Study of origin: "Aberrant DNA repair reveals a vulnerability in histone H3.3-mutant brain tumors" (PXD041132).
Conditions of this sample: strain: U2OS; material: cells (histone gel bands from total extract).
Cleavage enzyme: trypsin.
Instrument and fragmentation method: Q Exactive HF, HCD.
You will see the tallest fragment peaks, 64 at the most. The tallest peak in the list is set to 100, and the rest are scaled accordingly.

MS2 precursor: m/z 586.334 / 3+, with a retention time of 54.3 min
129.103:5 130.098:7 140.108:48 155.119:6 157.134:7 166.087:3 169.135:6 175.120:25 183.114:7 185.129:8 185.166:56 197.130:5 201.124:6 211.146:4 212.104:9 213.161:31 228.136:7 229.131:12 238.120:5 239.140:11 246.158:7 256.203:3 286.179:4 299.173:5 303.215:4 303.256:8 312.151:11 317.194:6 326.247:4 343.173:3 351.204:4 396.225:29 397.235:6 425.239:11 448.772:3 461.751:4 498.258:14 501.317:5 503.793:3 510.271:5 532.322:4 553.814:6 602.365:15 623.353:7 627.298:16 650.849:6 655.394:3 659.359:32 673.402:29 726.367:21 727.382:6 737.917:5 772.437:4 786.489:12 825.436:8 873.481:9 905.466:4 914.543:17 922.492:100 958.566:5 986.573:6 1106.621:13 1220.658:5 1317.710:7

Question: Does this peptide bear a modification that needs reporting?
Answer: Yes, the peptide carries propionylation on K7.

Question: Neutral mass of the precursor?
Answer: With 1.00728 as the proton mass, (m/z − 1.00728) × 3 = 1755.980 Da.

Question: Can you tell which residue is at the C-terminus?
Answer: That is arginine (R).

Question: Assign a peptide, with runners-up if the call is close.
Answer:
1) IVLNPNK(prop)PVVEWHR	0.90

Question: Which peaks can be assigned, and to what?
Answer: 175.120 -> y1, 498.258 -> y3, 627.298 -> y4, 726.367 -> y5, 825.436 -> y6, 922.492 -> y7, 461.751 -> y7²⁺, 1106.621 -> y8, 553.814 -> y8²⁺, 1220.658 -> y9, 1317.710 -> y10, 659.359 -> y10²⁺, 213.161 -> b2, 326.247 -> b3, 905.466 -> y7-NH3, 650.849 -> y10-NH3²⁺, 914.543 -> b8-H2O, 185.166 -> a2, 169.135 -> internal PV-CO, 197.130 -> internal PV, 212.104 -> internal NP, 228.136 -> internal LN, 299.173 -> internal NK(prop), 396.225 -> internal PNK(prop), 425.239 -> internal PVVE, 510.271 -> internal NPNK(prop)

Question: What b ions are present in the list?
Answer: b2 and b3.

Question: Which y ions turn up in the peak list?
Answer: y1, y3, y4, y5, y6, y7, y8, y9 and y10.

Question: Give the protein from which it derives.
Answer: ADP-dependent glucokinase (ADPGK, Q9BRR6), residues 444 to 457.

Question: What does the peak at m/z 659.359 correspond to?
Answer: The signal at m/z 659.359 is annotated y10²⁺: the last 10 residues (PNKPVVEWHR), charge 2+.